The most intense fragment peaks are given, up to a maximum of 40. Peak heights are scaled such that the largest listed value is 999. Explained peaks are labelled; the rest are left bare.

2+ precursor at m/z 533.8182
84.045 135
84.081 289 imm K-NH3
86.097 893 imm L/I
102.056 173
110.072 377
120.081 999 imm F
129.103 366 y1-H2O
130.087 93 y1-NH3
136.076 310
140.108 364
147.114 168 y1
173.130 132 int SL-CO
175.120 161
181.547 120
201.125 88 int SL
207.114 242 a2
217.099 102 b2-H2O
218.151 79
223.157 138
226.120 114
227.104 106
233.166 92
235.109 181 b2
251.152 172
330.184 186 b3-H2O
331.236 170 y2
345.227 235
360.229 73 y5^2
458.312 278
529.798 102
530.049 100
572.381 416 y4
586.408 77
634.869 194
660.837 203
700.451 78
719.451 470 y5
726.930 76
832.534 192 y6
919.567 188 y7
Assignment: FSLFGK[Propionyl]K[Propionyl]K
Certainty: probable
Also possible: none
Modified residues: propionylation on K6 and propionylation on K7; Formula: C53H83N11O12; Cleavages seen: 6 of 7; Measured neutral mass: 1065.622 Da

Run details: The study's record names Escherichia coli and Homo sapiens. Live, formaldehyde-fixed or fixed+permeabilized A549 cells labeled with 1 mM NHS ester for 30 min, Tris-quenched, formaldehyde reversed by boiling, SP3 cleanup, trypsin digest, C18 ZipTip; nanoLC C18 50 cm, Orbitrap Eclipse DDA stepped HCD. Sample conditions: strain: A549; material: cells; treatment: 4% formaldehyde fixation; dose: 1 mM labeling reagent; time: 30 min labeling; medium: Ham's F-12K with 10% FBS. Protein digestion was performed with trypsin. Instrument: Orbitrap Eclipse; fragmentation: HCD.